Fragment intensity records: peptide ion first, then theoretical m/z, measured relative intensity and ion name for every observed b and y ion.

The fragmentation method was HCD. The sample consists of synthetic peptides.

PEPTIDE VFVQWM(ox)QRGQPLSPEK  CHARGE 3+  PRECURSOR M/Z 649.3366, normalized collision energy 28
147.113,7 "y1"
247.144,76 "b2"
276.155,2 "y2"
335.692,4 "y6++"
346.213,10 "b3"
373.208,27 "y3"
460.240,12 "y4"
474.271,4 "b4"
506.283,4 "y9++"
546.276,1 "b8++"
570.312,7 "y10++"
643.830,18 "y11++"
670.377,21 "y6"
736.869,64 "y12++"
800.899,66 "y13++"
850.433,100 "y14++"
855.457,3 "y8"
923.967,23 "y15++"

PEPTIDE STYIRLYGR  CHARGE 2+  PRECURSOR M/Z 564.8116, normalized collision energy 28
175.119,82 "y1"
189.087,59 "b2"
232.140,34 "y2"
352.150,64 "b3"
389.240,21 "y6++"
395.204,32 "y3"
470.772,36 "y7++"
508.288,84 "y4"
621.336,48 "b5"
734.420,27 "b6"
897.483,38 "b7"
954.504,100 "b8"

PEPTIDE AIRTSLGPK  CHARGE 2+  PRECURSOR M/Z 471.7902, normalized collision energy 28
147.113,7 "y1"
185.128,4 "b2"
244.166,36 "y2"
301.187,29 "y3"
341.230,5 "b3"
350.211,2 "b7++"
379.730,2 "y7++"
398.737,1 "b8++"
414.271,4 "y4"
436.272,3 "y8++"
442.277,2 "b4"
501.303,4 "y5"
529.309,8 "b5"
602.351,11 "y6"
642.393,28 "b6"
699.415,100 "b7"
758.452,5 "y7"

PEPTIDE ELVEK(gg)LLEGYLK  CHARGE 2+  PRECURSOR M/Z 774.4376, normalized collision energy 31
147.113,65 "y1"
243.134,84 "b2"
260.197,59 "y2"
342.202,23 "b3"
423.260,15 "y3"
471.245,31 "b4"
480.282,87 "y4"
539.319,14 "y8++"
603.840,23 "y9++"
609.324,65 "y5"
653.374,74 "y10++"
713.383,15 "b5"
722.408,75 "y6"
826.467,16 "b6"
835.492,100 "y7"
939.551,17 "b7"
1068.594,18 "b8"
1077.630,68 "y8"
1206.673,66 "y9"
1305.741,42 "y10"